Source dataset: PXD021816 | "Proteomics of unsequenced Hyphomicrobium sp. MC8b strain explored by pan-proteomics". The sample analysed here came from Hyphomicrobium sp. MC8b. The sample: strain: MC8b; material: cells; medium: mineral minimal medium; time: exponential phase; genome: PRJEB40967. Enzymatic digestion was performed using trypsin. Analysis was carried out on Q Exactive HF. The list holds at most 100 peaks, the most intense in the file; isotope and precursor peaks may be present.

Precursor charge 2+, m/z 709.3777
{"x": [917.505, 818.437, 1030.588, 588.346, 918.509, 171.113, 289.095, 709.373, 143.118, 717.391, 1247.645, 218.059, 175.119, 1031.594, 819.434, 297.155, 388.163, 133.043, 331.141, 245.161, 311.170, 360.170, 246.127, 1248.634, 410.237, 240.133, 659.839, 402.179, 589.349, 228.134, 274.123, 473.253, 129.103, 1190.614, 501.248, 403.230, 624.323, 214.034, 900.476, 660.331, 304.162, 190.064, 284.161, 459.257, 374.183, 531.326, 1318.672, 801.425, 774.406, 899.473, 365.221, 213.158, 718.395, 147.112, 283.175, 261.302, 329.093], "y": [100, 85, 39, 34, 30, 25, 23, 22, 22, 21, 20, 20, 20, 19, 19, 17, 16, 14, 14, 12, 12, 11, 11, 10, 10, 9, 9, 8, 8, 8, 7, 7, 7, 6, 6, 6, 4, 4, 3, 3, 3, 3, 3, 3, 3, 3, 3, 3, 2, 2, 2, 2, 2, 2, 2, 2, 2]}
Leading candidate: VAGC[Propionamide]VVTEGKVER
ID confidence: favoured, 75%
Competing matches: none of these, outside chance, 25%
Precursor neutral mass: 1416.741 Da
Annotated peaks: [(143.12, "a2"), (171.11, "b2"), (175.12, "y1"), (228.13, "b3"), (246.13, "int(C[Propionamide]V-CO)"), (274.12, "int(C[Propionamide]V)"), (304.16, "y2"), (331.14, "int(GC[Propionamide]V)"), (374.18, "a4"), (402.18, "b4"), (403.23, "y3"), (459.26, "y8++"), (473.25, "a5"), (501.25, "b5"), (531.33, "y4"), (588.35, "y5"), (589.35, "y5 isotope"), (624.32, "y11++"), (659.84, "y12++"), (709.37, "p++"), (717.39, "y6"), (718.40, "y6 isotope"), (818.44, "y7"), (819.43, "y7 isotope"), (900.48, "y8-NH3"), (917.51, "y8"), (918.51, "y8 isotope"), (1190.61, "y10"), (1247.65, "y11"), (1318.67, "y12")]